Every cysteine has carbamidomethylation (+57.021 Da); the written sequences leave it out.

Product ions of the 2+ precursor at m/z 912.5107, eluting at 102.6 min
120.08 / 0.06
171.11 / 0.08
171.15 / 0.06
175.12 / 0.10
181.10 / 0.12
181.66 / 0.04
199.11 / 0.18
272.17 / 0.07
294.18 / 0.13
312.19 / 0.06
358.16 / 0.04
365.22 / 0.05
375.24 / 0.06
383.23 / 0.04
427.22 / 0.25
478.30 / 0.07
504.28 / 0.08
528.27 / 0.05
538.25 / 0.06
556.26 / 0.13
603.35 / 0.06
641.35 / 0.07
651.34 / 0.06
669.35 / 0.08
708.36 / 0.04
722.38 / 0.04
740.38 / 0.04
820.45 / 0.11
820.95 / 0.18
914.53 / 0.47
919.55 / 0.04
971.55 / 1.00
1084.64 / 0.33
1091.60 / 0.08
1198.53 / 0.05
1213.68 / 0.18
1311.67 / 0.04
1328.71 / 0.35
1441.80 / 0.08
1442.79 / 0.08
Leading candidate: IAPTIDELGPTLVETVR
Chance of being right: 0.99
Chemical formula: C81H138N20O27
Theoretical neutral mass: 1823.0040 Da
Precursor error: +1.5 ppm
Intensity explained: 85%
Cleavages seen: 11 of 16
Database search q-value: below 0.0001
Source protein: Uncharacterized protein Rv2082 (Rv2082, Q10690)
Position in protein: 615-631
Observed mass: 1823.007 Da
What each peak is: 171.11 -> LG internal | 175.12 -> y1 | 181.10 -> PT-H2O internal | 199.11 -> PT internal | 294.18 -> PTI-H2O internal | 312.19 -> PTI internal | 358.16 -> IDE internal | 365.22 -> b4-H2O | 375.24 -> y3 | 383.23 -> b4 | 427.22 -> PTID internal | 478.30 -> b5-H2O | 504.28 -> y4 | 556.26 -> PTIDE internal | 603.35 -> y5 | 641.35 -> PTLVET internal | 722.38 -> b7-H2O | 740.38 -> b7 | 820.45 -> y15++ | 820.95 -> y15++ M+1 | 914.53 -> y8 | 971.55 -> y9 | 1084.64 -> y10 | 1213.68 -> y11 | 1311.67 -> y12-NH3 | 1328.71 -> y12 | 1441.80 -> y13

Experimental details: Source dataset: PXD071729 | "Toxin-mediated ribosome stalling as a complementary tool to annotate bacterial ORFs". The sample was prepared from Mycobacterium tuberculosis H37Rv. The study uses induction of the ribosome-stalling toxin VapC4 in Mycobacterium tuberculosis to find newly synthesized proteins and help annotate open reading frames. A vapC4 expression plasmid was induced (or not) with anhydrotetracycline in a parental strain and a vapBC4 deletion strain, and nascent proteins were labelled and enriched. Proteolytic enzyme: trypsin. Spectrometer: Orbitrap Eclipse.